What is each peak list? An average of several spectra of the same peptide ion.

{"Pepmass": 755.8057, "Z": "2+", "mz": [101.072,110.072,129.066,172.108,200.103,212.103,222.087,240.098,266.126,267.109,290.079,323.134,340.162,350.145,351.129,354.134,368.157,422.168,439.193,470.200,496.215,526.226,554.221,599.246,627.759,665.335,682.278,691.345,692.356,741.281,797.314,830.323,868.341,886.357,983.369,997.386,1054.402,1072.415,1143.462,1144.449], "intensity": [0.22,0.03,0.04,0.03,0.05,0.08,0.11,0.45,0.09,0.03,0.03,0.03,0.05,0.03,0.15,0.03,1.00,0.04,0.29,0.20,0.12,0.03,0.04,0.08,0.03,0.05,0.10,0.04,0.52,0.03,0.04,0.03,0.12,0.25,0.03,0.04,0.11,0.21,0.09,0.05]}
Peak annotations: 470.200 y4, 599.246 y5, 886.357 y8, 1072.415 y10, 1143.462 y11, 240.098 b2, 368.157 b3, 439.193 b4, 496.215 b5, 682.278 b7, 868.341 y8-H2O, 997.386 y9-H2O, 1054.402 y10-H2O, 222.087 b2-H2O, 350.145 b3-H2O, 351.129 b3-NH3, 422.168 b4-NH3, 212.103 a2, 340.162 a3, 129.066 internal-AG, 172.108 internal-QA-CO, 200.103 internal-QA, 266.126 internal-HQ, 267.109 internal-EH, 101.072 immonium Q, 110.072 immonium H, 1144.449 y11 isotope
Interpretation: Q(pyro)QQAGEGTEEHQDA
Match confidence: 0.99
Species: Escherichia coli
Residues whose order the peaks leave open: Q1-Q2, T8-E9, H11-A14

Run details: Material from Escherichia coli was analysed. The fragments were produced by HCD.